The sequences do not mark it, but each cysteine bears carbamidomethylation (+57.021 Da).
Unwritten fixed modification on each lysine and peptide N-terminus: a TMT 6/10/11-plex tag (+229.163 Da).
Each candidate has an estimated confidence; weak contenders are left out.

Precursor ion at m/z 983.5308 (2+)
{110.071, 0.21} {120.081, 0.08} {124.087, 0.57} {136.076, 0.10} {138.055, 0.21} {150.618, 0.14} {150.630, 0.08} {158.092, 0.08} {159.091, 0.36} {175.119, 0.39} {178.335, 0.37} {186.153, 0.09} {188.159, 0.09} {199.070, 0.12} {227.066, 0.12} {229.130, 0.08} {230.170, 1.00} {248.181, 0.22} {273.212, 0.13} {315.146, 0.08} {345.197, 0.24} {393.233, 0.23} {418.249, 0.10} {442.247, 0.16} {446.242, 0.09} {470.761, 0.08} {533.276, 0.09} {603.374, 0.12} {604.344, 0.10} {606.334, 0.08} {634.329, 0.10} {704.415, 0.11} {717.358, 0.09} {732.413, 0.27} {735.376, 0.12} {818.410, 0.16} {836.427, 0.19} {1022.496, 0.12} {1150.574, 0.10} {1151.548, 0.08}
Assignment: DTSTTTWQIVSATVAR
Posterior probability: 99%
Not ruled out: none
Elemental formula: C82[13C]4H141N22[15N]O29; Calculated mass: 1965.0370 Da; Share of listed intensity explained: 49%; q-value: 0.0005; Organism: Homo sapiens; Neutral mass: 1965.047 Da; Order taken from the database: I9-V10, S11-A15
Fragment annotation:
{110.071, 0.21}(unassigned) {120.081, 0.08}(unassigned) {124.087, 0.57}(unassigned) {136.076, 0.10}(unassigned) {138.055, 0.21}(unassigned) {150.618, 0.14}(unassigned) {150.630, 0.08}(unassigned) {158.092, 0.08}(y1-NH3) {159.091, 0.36}(Imm-W) {175.119, 0.39}(y1) {178.335, 0.37}(unassigned) {186.153, 0.09}(unassigned) {188.159, 0.09}(unassigned) {199.070, 0.12}(unassigned) {227.066, 0.12}(unassigned) {229.130, 0.08}(y2-NH3) {230.170, 1.00}(cleaved tag) {248.181, 0.22}(unassigned) {273.212, 0.13}(unassigned) {315.146, 0.08}(unassigned) {345.197, 0.24}(b1) {393.233, 0.23}(unassigned) {418.249, 0.10}(a2) {442.247, 0.16}(unassigned) {446.242, 0.09}(b2) {470.761, 0.08}(unassigned) {533.276, 0.09}(b3) {603.374, 0.12}(unassigned) {604.344, 0.10}(y6) {606.334, 0.08}(a4) {634.329, 0.10}(b4) {704.415, 0.11}(unassigned) {717.358, 0.09}(b5-H2O) {732.413, 0.27}(unassigned) {735.376, 0.12}(b5) {818.410, 0.16}(b6-H2O) {836.427, 0.19}(b6) {1022.496, 0.12}(b7) {1150.574, 0.10}(b8) {1151.548, 0.08}(unassigned)

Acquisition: Sample organism: Homo sapiens. Recorded for this sample: material: lower extremity artery. enzyme=trypsin. Instrument: TripleTOF 5600 (fragmentation by HCD).